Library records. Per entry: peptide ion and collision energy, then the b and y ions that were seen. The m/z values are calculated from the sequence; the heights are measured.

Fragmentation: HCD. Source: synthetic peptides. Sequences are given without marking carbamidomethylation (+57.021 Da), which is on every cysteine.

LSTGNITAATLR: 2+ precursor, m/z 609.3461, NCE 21
175.119: 5 y1
201.123: 13 b2
288.203: 4 y2
302.171: 3 b3
359.193: 3 b4
389.251: 10 y3
460.288: 14 y4
473.235: 9 b5
509.288: 41 y10++
531.325: 20 y5
552.804: 35 y11++
586.320: 17 b6
632.373: 100 y6
687.367: 3 b7
745.457: 23 y7
758.404: 3 b8
829.441: 3 b9
859.500: 17 y8
916.521: 33 y9
930.489: 2 b10
1017.569: 23 y10
1104.601: 5 y11

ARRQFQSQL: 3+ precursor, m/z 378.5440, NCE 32
132.102: 62 y1
192.627: 6 b3++
228.146: 5 b2
256.656: 31 b4++
330.190: 67 b5++
384.247: 9 b3
394.220: 100 b6++
437.736: 73 b7++
501.765: 40 b8++
659.374: 16 b5

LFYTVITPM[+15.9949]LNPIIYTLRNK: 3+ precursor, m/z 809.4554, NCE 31
147.113: 12 y1
261.156: 43 y2
261.160: 43 b2
424.223: 9 b3
525.271: 14 b4
631.389: 7 y5
746.421: 6 y12++
794.452: 28 y6
794.948: 100 y13++
845.471: 42 y14++
902.013: 33 y15++
907.536: 13 y7
951.548: 17 y16++
1002.072: 9 y17++
1083.603: 13 y18++
1083.605: 13 b18++
1117.673: 38 y9
1231.716: 11 y10
1588.888: 10 y13

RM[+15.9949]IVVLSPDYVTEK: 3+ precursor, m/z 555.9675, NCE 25
147.113: 3 y1
258.652: 12 b4++
308.186: 9 b5++
364.728: 10 b6++
377.203: 7 y3
408.244: 19 b7++
417.228: 7 b3
426.211: 99 y7++
469.727: 32 y8++
476.271: 2 y4
516.296: 27 b4
526.269: 1 y9++
615.365: 94 b5
639.335: 10 y5
728.449: 51 b6
754.362: 17 y6
815.481: 36 b7
851.415: 100 y7
938.447: 45 y8
1051.531: 13 y9
1150.599: 3 y10

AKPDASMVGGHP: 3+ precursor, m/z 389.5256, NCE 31
116.071: 10 y1
184.090: 1 y4++
200.139: 10 b2
233.624: 7 y5++
253.130: 10 y2
285.648: 1 b6++
310.151: 7 y3
367.172: 100 y4
412.219: 6 b4
466.241: 54 y5
483.256: 6 b5
570.288: 19 b6
597.281: 7 y6
684.313: 7 y7
701.329: 11 b7
755.350: 1 y8
870.377: 2 y9

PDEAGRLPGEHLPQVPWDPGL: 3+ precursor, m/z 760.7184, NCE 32
132.102: 2 y1
189.123: 4 y2
213.087: 6 b2
286.176: 100 y3
342.130: 1 b3
401.203: 11 y4
413.167: 1 b4
511.749: 1 b10++
580.278: 18 b11++
587.282: 1 y5
626.289: 3 b6
636.820: 20 b12++
684.335: 8 y6
685.347: 8 b13++
694.354: 2 y12++
739.373: 6 b7
749.376: 37 b14++
783.404: 1 y7
798.910: 37 b15++
836.426: 2 b8
847.436: 2 b16++
893.448: 1 b9
940.476: 2 b17++
997.990: 21 b18++
1022.490: 6 b10
1075.027: 1 b20++
1159.549: 6 b11
1272.633: 28 b12
1497.745: 1 b14
1596.813: 2 b15

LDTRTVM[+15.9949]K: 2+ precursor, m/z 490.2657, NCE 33
147.113: 95 y1
229.118: 69 b2
243.637: 4 b4++
330.166: 16 b3
486.267: 78 b4
494.264: 9 y4
587.315: 9 b5
650.365: 100 y5
751.413: 12 y6
866.440: 10 y7

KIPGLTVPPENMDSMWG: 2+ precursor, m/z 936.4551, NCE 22
242.186: 11 b2
262.119: 25 y2
393.159: 4 y3
509.345: 5 b5
610.392: 4 b6
639.350: 3 b12++
709.461: 78 b7
740.379: 16 b14++
805.899: 16 b15++
806.513: 2 b8
898.939: 21 b16++
1032.609: 4 b10
1066.397: 3 y9
1146.652: 3 b11
1163.450: 100 y10
1262.518: 2 y11
1277.692: 3 b12
1392.719: 4 b13
1479.751: 5 b14
1610.792: 21 b15
1630.724: 11 y15

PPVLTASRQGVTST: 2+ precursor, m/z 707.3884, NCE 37
120.066: 5 y1
195.113: 22 b2
207.098: 11 y2
294.181: 43 b3
308.145: 5 y3
407.265: 26 b4
411.745: 2 b8++
475.775: 1 b9++
504.285: 7 b10++
508.313: 5 b5
553.819: 6 b11++
579.350: 2 b6
592.294: 2 y6
604.343: 7 b12++
647.859: 4 b13++
658.862: 4 y13++
666.382: 1 b7
748.395: 6 y7
822.483: 2 b8
835.427: 23 y8
906.464: 46 y9
1007.512: 95 y10
1106.632: 3 b11
1120.596: 100 y11
1207.679: 1 b12
1219.664: 44 y12
1316.717: 62 y13

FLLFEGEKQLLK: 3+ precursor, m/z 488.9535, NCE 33
147.113: 28 y1
260.197: 13 y2
261.160: 54 b2
373.281: 6 y3
374.244: 5 b3
408.253: 9 y7++
472.774: 22 y8++
501.340: 7 y4
546.308: 74 y9++
602.850: 100 y10++
629.434: 8 y5
659.392: 24 y11++
758.477: 5 y6
815.499: 41 y7
944.541: 46 y8
1091.609: 15 y9

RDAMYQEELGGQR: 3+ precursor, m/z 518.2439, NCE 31
175.119: 12 y1
237.610: 1 b4++
265.656: 6 y5++
272.135: 2 b2
303.178: 2 y2
319.142: 3 b5++
343.172: 9 b3
360.199: 12 y3
383.171: 7 b6++
417.220: 100 y4
458.728: 1 y8++
474.213: 70 b4
530.305: 56 y5
637.276: 53 b5
659.347: 33 y6
765.335: 30 b6
788.390: 35 y7
894.377: 23 b7
916.448: 2 y8
1023.420: 29 b8

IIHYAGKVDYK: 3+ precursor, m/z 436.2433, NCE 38
147.113: 70 y1
227.175: 5 b2
310.176: 100 y2
328.182: 1 b6++
355.198: 1 y6++
364.234: 31 b3
390.716: 2 y7++
425.203: 28 y3
524.271: 19 y4
527.298: 4 b4
540.777: 11 y9++
652.366: 4 y5
655.356: 4 b6
709.388: 11 y6
780.425: 17 y7
943.488: 15 y8